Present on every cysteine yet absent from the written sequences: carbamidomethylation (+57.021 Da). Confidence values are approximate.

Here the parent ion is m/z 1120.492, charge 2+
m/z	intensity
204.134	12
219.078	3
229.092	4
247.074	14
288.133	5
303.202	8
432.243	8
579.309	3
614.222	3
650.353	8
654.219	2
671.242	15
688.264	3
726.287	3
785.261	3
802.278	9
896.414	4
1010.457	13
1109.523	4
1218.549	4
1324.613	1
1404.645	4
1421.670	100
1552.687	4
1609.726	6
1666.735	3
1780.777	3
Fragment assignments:
204.134	y2+ +GK
303.202	y3+ +V
432.243	y4+ +E
579.309	y5+ +F
650.353	y6+ +A
896.414	y8+ +MD
1010.457	y9+ +N
1109.523	y10+ +V
1324.613	y12+ +SQ
1421.670	y13+ +P
1552.687	y14+ +M
1609.726	y15+ +G
1666.735	y16+ +G
1780.777	y17+ +N
247.074	b2+ +DM
688.264	b7+
1404.645	y13-NH3+
614.222	b6-NH3+
671.242	b7-NH3+
802.278	b8-NH3+
219.078	a2+
229.092	int NN
Peptide: DMVNNGGMPSQVNMDAFEVGK, 0.99
Modifications: none | Calculated mass: 2238.9708 Da | Share of listed intensity explained: 93% | Backbone bonds with an ion: 15 of 20 | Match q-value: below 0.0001 | Order not shown by the fragments: D1-M2, V3-N4, S10-Q11, M14-D15, G20-K21

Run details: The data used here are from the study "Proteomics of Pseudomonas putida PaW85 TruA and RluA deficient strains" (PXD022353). Taxon: Pseudomonas putida KT2440. Experimental condition: strain: PaW85 (KT2440 isogenic); material: whole cells; genotype: wild type; medium: M9 glucose + casamino acids; time: mid-log phase. Enzyme: trypsin. Recorded on LTQ Orbitrap XL.